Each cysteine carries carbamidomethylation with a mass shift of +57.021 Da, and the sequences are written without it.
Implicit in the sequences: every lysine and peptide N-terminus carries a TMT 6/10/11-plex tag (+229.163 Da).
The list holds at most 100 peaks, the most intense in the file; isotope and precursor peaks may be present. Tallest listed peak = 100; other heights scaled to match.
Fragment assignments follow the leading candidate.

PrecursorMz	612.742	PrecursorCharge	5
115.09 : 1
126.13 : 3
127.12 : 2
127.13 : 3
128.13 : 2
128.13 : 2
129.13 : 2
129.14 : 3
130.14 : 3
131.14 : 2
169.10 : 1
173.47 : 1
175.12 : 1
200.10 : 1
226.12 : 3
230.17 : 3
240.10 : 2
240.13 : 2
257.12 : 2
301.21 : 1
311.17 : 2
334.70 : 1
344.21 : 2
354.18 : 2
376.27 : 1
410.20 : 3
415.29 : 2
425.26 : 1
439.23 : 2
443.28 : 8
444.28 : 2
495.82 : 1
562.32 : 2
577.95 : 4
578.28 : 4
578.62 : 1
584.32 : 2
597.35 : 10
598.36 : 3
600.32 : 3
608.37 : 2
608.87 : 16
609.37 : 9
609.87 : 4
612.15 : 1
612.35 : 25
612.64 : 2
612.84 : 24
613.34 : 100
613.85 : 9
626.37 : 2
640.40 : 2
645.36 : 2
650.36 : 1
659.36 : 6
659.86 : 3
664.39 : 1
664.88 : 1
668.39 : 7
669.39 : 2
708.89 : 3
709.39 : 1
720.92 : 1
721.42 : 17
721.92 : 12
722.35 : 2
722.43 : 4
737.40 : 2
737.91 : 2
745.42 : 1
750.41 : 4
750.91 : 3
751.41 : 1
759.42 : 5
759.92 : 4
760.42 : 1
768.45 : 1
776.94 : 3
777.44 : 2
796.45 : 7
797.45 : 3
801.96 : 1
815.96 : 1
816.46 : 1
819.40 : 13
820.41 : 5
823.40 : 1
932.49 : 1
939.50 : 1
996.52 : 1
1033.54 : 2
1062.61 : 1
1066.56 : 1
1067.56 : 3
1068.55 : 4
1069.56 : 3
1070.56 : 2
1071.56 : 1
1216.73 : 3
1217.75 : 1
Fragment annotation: 376.27 = y1, 495.82 = y4^2, 1216.73 = y6, 608.87 = y6^2, 721.42 = y8^2, 344.21 = b1, 443.28 = b2, 597.35 = b4, 668.39 = b5, 796.45 = b6, 664.39 = y7-17^2, 776.94 = y9-17^2, 415.29 = a2, 640.40 = a5, 768.45 = a6, 226.12 = internal-PGA, 240.13 = internal-PAA, 257.12 = internal-GAQ, 311.17 = internal-PAAA, 354.18 = internal-QQP, 439.23 = internal-PAAAQ, 230.17 = tag ion, 126.13 = tag reporter, 127.12 = tag reporter, 127.13 = tag reporter, 128.13 = tag reporter, 128.13 = tag reporter, 129.13 = tag reporter, 129.14 = tag reporter, 130.14 = tag reporter, 131.14 = tag reporter, 444.28 = b2 iso1, 598.36 = b4 iso1, 609.37 = y6^2 iso1, 609.87 = y6^2 iso2, 664.88 = y7-17^2 iso1, 669.39 = b5 iso1, 721.92 = y8^2 iso1, 722.43 = y8^2 iso2, 777.44 = y9-17^2 iso1, 797.45 = b6 iso1
Suggested sequence: NVPGAQPAAAQQQQPQPEEQKK
How sure: 99%
Lower-ranked matches: n/a
PTMs: only the fixed ones
Monoisotopic mass: 3058.6768 Da
Protein's organism: Chaetomium thermophilum
Precursor neutral mass: 3058.674 Da
Order taken from the database: P3-G4, P7-Q14, P15-Q16, P17-E18, E19-K21

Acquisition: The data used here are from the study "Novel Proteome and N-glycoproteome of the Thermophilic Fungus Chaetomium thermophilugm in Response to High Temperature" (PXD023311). Sample origin: Thermochaetoides thermophila. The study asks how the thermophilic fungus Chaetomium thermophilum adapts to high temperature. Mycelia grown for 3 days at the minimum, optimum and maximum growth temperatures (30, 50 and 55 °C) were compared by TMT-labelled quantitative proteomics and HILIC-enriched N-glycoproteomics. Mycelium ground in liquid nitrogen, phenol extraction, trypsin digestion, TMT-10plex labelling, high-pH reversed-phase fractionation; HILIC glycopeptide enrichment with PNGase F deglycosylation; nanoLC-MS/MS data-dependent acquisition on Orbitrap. Conditions of this sample: strain: CGMCC 3.17990; material: mycelium; medium: CCM medium; time: 3 days growth; temperature: 30, 50 and 55 °C mixed in one TMT set; fraction: 17. Proteins were cut into peptides with trypsin. Fragmentation by HCD; spectra measured on Q Exactive Plus.